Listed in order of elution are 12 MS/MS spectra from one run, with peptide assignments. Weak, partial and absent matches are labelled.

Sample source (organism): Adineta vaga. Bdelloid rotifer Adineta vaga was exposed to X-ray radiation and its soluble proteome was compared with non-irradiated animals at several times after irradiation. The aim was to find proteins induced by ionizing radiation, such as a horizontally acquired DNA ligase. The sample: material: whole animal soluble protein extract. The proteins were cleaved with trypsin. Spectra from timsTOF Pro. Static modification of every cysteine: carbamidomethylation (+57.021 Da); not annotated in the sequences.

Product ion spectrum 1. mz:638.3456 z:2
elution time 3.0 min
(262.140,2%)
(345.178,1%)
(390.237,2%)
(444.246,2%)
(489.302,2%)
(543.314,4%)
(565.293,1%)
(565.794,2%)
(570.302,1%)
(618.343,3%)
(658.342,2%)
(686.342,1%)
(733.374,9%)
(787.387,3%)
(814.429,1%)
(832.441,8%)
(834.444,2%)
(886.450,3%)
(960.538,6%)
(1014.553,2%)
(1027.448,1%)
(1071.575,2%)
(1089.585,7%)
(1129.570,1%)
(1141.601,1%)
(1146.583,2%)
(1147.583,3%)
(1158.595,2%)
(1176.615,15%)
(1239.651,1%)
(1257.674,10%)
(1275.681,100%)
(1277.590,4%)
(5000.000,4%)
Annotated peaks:
  1275.68 precursor
  1176.62 y10
  1089.59 y9
  960.54 y8
  618.34 y6
  787.39 b6
  886.45 b7
  1071.58 y9-H2O
  390.24 y4
  658.34 b5
  489.30 y5
  1158.60 y10-H2O
  565.79 b10++ isotope
  565.29 b10++
  1129.57 b10
Sequence: VSERWEVGVSK
Match confidence: probable, 90%

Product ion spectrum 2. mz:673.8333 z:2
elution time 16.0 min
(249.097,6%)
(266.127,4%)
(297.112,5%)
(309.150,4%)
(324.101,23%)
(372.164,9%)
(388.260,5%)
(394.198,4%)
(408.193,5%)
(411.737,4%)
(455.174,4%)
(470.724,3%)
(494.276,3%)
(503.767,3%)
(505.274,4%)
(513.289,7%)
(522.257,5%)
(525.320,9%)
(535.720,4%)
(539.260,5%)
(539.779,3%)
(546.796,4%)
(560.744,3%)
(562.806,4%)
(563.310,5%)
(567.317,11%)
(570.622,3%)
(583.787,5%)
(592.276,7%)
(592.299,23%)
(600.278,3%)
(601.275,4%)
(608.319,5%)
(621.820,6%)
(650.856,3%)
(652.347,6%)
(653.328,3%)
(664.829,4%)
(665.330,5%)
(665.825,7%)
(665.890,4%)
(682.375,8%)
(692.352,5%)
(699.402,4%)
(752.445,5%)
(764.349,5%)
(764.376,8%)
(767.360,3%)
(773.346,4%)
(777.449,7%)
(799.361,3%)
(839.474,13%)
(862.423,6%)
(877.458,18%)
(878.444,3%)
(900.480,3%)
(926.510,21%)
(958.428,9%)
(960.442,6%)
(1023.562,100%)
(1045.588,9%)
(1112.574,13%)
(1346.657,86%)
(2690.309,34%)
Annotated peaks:
  1023.56 y9
  1346.66 precursor
  592.30 y10++
  324.10 b2
  926.51 y8
  839.47 y7
  525.32 y4
  665.83 precursor-H2O++ 2nd isotope
  388.26 y3
  583.79 y10-NH3++
  752.45 y6
  665.33 precursor-H2O++ isotope
  535.72 b9-NH3++
  664.83 precursor-H2O++
  503.77 y9-NH3++
Sequence: YCPSSNIHQIK
Match confidence: confident, 99%

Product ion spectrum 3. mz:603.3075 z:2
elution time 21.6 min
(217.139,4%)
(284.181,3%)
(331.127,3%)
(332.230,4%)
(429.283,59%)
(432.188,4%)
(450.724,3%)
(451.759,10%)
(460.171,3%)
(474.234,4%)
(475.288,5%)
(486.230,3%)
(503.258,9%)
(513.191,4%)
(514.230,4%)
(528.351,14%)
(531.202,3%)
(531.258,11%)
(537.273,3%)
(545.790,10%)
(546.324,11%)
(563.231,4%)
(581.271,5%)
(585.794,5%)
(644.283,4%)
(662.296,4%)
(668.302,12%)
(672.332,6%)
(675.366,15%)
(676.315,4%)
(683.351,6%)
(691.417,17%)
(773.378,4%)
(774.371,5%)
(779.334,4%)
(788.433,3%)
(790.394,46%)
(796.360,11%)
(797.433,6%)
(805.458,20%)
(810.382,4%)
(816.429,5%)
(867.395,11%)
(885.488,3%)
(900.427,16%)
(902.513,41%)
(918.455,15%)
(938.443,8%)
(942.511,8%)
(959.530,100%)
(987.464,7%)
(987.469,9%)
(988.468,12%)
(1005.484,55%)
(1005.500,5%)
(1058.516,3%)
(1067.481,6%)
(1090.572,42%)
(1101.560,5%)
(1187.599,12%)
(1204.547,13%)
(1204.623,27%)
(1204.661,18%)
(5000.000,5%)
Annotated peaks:
  1005.48 y9
  790.39 y7
  918.46 y8
  675.37 y6
  546.32 y5
  987.47 y9-H2O
  475.29 y4
  450.72 y8-H2O++
  331.13 SQD internal
  460.17 SQDE internal
Sequence: SLSQDEANTLK
Match confidence: confident, 99%
Likely co-fragmented peptide: IMGPNYVPGKK (2+), giving y3 332.23, y4 429.28, y5 528.35, b6 676.32, y6 691.42, y7 805.46, y8 902.51, y9 959.53, y10 1090.57

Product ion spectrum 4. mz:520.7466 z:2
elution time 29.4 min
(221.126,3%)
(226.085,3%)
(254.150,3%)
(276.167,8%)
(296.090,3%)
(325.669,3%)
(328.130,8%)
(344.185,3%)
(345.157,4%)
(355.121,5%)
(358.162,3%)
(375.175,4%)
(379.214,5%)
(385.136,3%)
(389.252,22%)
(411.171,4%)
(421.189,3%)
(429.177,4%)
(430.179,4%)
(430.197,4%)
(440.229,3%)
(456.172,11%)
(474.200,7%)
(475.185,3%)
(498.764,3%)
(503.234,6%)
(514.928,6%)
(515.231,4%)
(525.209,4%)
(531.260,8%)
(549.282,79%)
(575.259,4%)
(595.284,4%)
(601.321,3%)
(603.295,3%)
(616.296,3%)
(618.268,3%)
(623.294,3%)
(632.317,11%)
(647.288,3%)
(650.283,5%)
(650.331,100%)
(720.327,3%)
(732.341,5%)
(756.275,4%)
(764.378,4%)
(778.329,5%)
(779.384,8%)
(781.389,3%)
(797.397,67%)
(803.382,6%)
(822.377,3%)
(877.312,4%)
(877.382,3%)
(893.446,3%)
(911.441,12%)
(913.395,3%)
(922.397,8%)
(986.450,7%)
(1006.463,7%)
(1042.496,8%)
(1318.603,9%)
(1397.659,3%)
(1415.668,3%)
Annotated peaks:
  650.33 y5
  549.28 y4
  797.40 y6
  389.25 y3
  911.44 y7
  632.32 y5-H2O
  779.38 y6-H2O
  276.17 y2
  474.20 b4-H2O
  475.19 b4-NH3
  325.67 y5++
  226.09 b2-H2O
Sequence: ENFTCLTR
Match confidence: confident, 98%

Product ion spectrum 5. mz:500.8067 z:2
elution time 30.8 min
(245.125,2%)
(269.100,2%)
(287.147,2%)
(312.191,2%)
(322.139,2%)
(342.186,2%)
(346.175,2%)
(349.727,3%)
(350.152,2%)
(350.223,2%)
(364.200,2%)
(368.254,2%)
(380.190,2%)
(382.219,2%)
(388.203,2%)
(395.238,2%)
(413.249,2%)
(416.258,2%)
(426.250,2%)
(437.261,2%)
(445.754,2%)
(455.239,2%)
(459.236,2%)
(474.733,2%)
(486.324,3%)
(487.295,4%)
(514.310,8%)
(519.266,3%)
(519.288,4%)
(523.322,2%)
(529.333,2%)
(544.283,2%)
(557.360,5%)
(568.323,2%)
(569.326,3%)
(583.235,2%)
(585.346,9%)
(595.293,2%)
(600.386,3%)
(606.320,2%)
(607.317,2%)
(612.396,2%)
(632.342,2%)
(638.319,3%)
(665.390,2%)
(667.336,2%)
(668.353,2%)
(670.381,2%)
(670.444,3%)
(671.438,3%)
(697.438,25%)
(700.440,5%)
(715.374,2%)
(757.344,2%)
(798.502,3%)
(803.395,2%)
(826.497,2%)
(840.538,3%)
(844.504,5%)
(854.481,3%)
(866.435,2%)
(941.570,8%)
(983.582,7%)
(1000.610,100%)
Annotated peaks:
  1000.61 precursor
  697.44 y6
  585.35 b5
  514.31 b4
  557.36 a5
  844.50 y7
  487.30 y4
  600.39 y5
  798.50 a7
  349.73 b6++
  568.32 b5-NH3
  826.50 b7
  523.32 PLAIQ internal
  416.26 y3
  287.15 b2-NH3
Sequence: RFPLAIQR
Match confidence: confident, 98%

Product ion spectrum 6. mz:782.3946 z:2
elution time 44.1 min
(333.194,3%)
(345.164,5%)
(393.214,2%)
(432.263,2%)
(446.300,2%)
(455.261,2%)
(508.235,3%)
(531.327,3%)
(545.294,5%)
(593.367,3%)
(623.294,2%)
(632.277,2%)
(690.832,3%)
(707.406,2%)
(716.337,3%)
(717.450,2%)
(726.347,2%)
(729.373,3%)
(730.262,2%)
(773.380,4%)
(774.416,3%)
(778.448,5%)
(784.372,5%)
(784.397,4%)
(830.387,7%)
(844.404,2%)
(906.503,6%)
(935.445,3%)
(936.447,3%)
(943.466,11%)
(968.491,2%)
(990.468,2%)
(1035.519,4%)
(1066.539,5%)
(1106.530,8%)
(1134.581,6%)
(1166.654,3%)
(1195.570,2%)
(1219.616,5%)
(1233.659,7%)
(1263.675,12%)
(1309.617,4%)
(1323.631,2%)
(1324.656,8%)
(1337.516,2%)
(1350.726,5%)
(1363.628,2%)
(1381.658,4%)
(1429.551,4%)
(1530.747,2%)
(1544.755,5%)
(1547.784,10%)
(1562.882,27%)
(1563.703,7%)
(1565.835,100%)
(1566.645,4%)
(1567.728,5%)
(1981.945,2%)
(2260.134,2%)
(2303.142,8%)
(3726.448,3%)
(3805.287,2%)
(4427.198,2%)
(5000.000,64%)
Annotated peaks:
  943.47 y9
  1134.58 b10
  773.38 precursor-H2O++
  729.37 y7
  508.24 b4
  393.21 b3
  844.40 y8
  623.29 b11-H2O++
Sequence: TKYDIVDIDAEPGK
Match confidence: possible, 55%
Likely co-fragmented peptide: AIANECQANFISVK (2+), giving y5 593.37, y6 707.41, y7 778.45, y8 906.50, y10 1195.57, y11 1309.62

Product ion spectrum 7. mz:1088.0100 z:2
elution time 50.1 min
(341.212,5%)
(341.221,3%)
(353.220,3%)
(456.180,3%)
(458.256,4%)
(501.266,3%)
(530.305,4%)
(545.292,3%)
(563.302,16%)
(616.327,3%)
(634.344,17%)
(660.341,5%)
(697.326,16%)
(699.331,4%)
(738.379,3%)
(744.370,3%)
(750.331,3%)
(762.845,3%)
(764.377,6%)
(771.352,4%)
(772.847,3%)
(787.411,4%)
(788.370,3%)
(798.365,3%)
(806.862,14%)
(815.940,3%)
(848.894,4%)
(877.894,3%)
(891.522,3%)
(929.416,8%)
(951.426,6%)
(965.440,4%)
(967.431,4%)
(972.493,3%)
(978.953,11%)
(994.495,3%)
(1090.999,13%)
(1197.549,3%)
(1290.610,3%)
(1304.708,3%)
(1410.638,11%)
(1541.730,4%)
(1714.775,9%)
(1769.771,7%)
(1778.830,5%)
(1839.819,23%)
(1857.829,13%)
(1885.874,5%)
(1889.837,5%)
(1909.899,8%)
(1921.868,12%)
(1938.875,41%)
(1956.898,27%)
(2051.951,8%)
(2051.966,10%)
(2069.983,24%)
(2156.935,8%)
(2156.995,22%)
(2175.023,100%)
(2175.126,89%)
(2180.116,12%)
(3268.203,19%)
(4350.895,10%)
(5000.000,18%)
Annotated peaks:
  2175.02 precursor
  1938.88 b18-H2O
  1956.90 b18
  2069.98 b19
  1839.82 b17-H2O
  634.34 y7
  563.30 y6
  697.33 b12-NH3++
  806.86 b14++
  1857.83 b17
  978.95 b18++
  1410.64 b12
  2051.97 b19-H2O
  929.42 b17++
  764.38 b6
  967.43 y18++
  771.35 b13++
  798.37 b14-NH3++
  762.85 b13-NH3++
  545.29 y6-H2O
  616.33 y7-H2O
Sequence: QLQEHQSQGCTLMATGSVIS
Match confidence: probable, 90%

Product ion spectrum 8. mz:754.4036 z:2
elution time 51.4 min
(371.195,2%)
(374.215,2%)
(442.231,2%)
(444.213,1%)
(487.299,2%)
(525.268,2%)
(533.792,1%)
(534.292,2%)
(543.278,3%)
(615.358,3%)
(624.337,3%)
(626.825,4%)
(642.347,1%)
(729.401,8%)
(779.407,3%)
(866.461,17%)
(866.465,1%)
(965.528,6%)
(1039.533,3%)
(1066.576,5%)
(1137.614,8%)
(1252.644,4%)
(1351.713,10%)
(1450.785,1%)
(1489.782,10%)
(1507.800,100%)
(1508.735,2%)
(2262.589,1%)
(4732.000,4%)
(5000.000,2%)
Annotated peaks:
  1507.80 precursor
  729.40 y7
  779.41 b7
  615.36 y6
  374.22 y3
  487.30 y4
Sequence: YRALTSSNGALAQR
Match confidence: probable, 90%

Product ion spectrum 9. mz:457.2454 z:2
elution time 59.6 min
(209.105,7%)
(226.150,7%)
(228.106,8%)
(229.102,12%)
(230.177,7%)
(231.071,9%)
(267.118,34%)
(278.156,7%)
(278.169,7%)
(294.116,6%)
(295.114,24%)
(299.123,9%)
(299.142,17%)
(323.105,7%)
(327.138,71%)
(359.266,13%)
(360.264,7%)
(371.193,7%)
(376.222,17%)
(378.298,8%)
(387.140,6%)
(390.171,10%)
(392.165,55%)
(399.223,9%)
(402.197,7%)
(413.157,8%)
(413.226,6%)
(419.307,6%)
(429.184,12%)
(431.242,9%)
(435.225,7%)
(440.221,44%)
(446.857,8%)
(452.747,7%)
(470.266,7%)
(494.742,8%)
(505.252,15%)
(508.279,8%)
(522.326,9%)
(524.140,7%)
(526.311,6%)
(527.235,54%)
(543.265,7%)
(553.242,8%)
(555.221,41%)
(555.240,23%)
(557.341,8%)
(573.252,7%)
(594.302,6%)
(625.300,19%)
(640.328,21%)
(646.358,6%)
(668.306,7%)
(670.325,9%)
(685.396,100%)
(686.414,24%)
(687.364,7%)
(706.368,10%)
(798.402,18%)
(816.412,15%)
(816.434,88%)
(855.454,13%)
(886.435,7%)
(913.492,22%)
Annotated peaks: none
Sequence: not identified

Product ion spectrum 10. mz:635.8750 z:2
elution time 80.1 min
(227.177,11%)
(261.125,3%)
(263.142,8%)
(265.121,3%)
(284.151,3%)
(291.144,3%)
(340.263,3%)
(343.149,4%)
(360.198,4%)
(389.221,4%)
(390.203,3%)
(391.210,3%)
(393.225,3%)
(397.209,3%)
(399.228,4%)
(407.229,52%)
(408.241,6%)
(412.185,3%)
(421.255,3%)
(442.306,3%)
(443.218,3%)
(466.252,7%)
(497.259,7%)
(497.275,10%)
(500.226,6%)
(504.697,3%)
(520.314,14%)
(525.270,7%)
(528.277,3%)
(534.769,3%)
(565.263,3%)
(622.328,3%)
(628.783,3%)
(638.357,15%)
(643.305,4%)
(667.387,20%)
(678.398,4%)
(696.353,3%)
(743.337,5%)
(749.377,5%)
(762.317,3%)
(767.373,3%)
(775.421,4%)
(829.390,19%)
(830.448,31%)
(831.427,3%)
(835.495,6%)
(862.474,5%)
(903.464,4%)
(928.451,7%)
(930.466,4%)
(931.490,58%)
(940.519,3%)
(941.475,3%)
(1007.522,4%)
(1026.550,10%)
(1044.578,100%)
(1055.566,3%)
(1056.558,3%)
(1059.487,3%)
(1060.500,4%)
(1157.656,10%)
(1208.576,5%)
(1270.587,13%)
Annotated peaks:
  1044.58 y8
  931.49 y7
  407.23 y3
  830.45 y6
  667.39 y5
  520.31 y4
  227.18 b2
  1026.55 y8-H2O
  1157.66 y9
  525.27 ITYF internal
  466.25 y7++
  389.22 y3-H2O
  265.12 TY internal
  412.19 TYF internal
  261.13 PY internal
  390.20 y3-NH3
  340.26 b3
Sequence: IIITYFLPYK
Match confidence: confident, 98%

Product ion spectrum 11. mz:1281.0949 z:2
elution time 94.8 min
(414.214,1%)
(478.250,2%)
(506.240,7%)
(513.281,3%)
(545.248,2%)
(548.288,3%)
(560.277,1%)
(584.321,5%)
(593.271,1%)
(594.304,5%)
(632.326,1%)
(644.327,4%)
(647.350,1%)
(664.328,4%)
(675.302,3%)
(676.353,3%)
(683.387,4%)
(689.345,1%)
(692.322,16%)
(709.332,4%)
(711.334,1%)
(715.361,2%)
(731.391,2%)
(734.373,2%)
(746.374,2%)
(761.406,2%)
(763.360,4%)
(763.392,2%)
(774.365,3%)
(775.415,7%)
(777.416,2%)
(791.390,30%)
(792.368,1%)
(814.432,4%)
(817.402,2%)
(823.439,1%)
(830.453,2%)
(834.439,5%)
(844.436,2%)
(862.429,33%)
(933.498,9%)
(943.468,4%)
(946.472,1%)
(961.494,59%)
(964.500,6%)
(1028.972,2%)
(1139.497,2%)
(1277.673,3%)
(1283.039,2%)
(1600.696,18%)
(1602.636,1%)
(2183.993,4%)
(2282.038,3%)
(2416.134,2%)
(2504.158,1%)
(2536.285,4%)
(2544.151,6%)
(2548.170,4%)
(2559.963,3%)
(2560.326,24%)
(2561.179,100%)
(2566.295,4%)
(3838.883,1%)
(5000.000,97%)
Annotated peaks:
  2561.18 precursor
  961.49 b8
  862.43 b7
  791.39 b6
  1600.70 y13
  692.32 b5
  933.50 a8
  506.24 b4
  594.30 y4
  2183.99 y18
  664.33 a5
  513.28 VQWV internal
  774.37 b6-NH3
  675.30 b5-NH3
  1139.50 y9
  763.39 a6
  478.25 a4
  414.21 VQW internal
Sequence: FMVQWVAVPNSYSDDVENFWK
Match confidence: probable, 90%

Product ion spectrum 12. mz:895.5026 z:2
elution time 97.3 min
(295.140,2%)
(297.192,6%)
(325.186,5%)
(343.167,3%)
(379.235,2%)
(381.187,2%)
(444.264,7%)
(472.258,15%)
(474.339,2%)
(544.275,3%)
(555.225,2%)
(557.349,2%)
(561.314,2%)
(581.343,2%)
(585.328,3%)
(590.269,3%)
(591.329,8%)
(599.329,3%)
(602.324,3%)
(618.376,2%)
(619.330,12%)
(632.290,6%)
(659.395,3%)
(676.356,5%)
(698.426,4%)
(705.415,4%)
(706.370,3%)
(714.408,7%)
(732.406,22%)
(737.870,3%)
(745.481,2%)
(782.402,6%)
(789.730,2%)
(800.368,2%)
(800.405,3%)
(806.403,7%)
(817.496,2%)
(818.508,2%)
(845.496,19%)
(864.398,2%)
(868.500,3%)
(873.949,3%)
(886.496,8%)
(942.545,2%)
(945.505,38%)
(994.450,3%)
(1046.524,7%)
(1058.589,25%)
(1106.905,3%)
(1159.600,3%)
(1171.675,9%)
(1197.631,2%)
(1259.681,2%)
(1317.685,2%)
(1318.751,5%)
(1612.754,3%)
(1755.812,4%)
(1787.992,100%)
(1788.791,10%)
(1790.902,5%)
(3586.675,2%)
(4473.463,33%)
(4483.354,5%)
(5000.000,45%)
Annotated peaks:
  945.51 y8
  1058.59 y9
  732.41 b7
  845.50 b8
  472.26 b5
  619.33 b6
  1171.68 y10
  886.50 precursor-H2O++
  591.33 a6
  444.26 a5
  714.41 b7-H2O
  297.19 a4
  1318.75 y11
  325.19 b4
  942.55 b9
  817.50 a8
Sequence: GPGLFFILPCVDTIIK
Match confidence: probable, 85%
Could also be: GPGLFFILPCIDTIVK - unlikely, 5%